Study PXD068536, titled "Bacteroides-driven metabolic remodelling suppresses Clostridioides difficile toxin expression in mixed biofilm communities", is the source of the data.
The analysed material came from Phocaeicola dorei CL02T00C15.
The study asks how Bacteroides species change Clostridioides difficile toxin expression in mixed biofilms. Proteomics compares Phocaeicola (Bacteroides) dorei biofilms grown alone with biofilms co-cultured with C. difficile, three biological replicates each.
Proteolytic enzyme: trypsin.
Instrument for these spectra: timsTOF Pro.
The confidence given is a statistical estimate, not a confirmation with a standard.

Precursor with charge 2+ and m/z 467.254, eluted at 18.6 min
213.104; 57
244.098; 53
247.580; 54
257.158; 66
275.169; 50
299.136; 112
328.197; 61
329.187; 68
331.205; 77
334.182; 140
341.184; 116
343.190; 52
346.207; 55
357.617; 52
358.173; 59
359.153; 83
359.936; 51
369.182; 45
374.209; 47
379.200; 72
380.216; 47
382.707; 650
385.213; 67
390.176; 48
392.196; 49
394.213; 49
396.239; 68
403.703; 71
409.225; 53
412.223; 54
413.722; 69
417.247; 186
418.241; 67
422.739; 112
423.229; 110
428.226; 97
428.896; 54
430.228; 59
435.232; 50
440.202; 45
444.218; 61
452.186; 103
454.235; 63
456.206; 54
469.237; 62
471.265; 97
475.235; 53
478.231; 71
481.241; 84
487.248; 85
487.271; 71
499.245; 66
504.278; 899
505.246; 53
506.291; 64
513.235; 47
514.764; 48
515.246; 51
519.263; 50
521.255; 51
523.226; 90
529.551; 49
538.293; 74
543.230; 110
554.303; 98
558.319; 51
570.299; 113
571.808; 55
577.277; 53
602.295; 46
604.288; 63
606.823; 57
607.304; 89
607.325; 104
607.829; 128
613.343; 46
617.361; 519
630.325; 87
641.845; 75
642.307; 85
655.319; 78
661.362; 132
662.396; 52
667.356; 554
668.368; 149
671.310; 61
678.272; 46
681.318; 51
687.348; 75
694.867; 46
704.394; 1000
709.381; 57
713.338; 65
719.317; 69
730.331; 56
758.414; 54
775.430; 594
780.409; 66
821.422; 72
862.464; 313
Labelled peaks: 275.169 -> y2 | 299.136 -> b4-H2O | 328.197 -> y3-H2O | 329.187 -> y3-NH3 | 346.207 -> y3 | 358.173 -> int(SAAQ) | 412.223 -> b5-H2O | 417.247 -> y4 | 430.228 -> b5 | 487.248 -> y5-NH3 | 499.245 -> b6-H2O | 504.278 -> y5 | 617.361 -> y6 | 704.394 -> y7 | 758.414 -> y8-NH3 | 775.430 -> y8 | 862.464 -> y9
Proposed peptide: ASASLSAAQK
Certainty: 99%
Also possible: none close
Modified residues: none
Formula: C38H68N12O15
Explained intensity: 38%
Order not shown by the fragments: Q9-K10